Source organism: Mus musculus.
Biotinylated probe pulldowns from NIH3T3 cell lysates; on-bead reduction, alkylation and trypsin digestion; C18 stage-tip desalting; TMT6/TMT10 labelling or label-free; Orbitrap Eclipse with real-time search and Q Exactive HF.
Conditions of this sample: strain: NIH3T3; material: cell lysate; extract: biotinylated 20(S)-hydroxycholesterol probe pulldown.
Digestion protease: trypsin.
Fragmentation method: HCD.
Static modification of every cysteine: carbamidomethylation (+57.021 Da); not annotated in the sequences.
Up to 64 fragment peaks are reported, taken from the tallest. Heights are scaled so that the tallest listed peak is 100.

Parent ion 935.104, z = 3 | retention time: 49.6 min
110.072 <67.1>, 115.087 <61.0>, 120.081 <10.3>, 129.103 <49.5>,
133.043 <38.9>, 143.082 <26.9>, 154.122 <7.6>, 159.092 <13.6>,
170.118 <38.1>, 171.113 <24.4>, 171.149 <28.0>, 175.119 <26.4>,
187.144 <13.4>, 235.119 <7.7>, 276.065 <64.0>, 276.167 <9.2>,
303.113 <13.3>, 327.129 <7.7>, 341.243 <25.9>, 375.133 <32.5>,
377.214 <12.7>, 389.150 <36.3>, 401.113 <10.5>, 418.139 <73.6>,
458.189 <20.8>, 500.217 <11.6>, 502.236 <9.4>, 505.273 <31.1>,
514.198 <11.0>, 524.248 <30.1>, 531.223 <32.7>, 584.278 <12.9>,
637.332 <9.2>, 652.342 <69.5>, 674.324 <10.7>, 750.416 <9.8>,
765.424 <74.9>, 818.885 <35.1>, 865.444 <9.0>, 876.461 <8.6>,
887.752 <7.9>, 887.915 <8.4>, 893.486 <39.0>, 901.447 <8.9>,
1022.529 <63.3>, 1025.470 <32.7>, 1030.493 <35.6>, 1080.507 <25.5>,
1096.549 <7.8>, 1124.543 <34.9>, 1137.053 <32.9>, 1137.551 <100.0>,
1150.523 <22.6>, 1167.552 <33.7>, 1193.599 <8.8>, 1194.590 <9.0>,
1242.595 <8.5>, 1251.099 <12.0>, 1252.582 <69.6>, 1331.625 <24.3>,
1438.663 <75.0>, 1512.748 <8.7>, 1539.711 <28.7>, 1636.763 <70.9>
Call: (carb)-VCDLLKEEHPTWDDEQLFQTTR (fairly confident, 85%)
Backbone bonds with an ion: 20 of 21 | Taxon: Mus musculus | Residues the ladder does not order: K6-E7
Peak annotations:
imm H: 110.07
a1: 115.09
imm F: 120.08
imm C(cam): 133.04
b1: 143.08
imm W: 159.09
y1: 175.12
internal HP: 235.12
internal CD: 276.07
y2: 276.17
b2: 303.11
y3: 377.21
internal CDL: 389.15
b3: 418.14
internal PTWD: 500.22
internal CDLL: 502.24
y4: 505.27
internal KEEH: 524.25
b4: 531.22
b9(2+): 584.28
y5: 652.34
b11-H2O(2+): 674.32
y6: 765.42
y13(2+): 818.89
y7-NH3: 876.46
y21(3+): 887.75
y7: 893.49
b7: 901.45
y8: 1022.53
b8: 1030.49
y17(2+): 1080.51
y18(2+): 1137.05
y9: 1137.55
b9-NH3: 1150.52
b9: 1167.55
y19(2+): 1193.60
y20-NH3(2+): 1242.60
y20(2+): 1251.10
y10: 1252.58
y11: 1438.66
y12: 1539.71
y13: 1636.76